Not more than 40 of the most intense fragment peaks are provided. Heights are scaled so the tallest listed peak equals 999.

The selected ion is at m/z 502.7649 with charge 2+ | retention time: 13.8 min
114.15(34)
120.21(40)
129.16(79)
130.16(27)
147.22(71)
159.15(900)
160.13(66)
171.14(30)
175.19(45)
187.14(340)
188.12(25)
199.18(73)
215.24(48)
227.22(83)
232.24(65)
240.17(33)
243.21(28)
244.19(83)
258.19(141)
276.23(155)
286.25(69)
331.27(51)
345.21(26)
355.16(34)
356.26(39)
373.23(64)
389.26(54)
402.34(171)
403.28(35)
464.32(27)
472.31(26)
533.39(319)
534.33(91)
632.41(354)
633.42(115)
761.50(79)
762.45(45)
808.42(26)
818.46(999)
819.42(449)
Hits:
- SVGEVMAVGR (prob. 99%)
Molecular formula: C41H73N13O14S
Precursor error: +3.2 ppm
Matched intensity: 81%
Backbone bonds with an ion: 8 of 9
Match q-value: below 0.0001
Precursor neutral mass: 1003.515 Da
Residues the ladder does not order: S1-V2
Peak annotations:
* 159.15 = a2
* 175.19 = y1
* 187.14 = b2
* 215.24 = y2-NH3
* 227.22 = b3-NH3
* 232.24 = y2
* 244.19 = b3
* 331.27 = y3
* 345.21 = a4
* 355.16 = b4-H2O
* 373.23 = b4
* 402.34 = y4
* 403.28 = y4 M+1
* 472.31 = b5
* 533.39 = y5
* 534.33 = y5 M+1
* 632.41 = y6
* 633.42 = y6 M+1
* 761.50 = y7
* 762.45 = y7 M+1
* 818.46 = y8
* 819.42 = y8 M+1

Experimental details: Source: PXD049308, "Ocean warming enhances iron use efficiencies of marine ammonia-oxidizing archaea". The sample comes from Nitrosopumilus maritimus SCM1. Conditions of this sample: strain: SCM1; material: whole cells; medium: trace metal clean medium with 1 mM ammonia. The peptides come from proteins digested with trypsin. Recorded on Orbitrap Fusion. Fragments were measured at unit resolution, so match them within 0.5 m/z.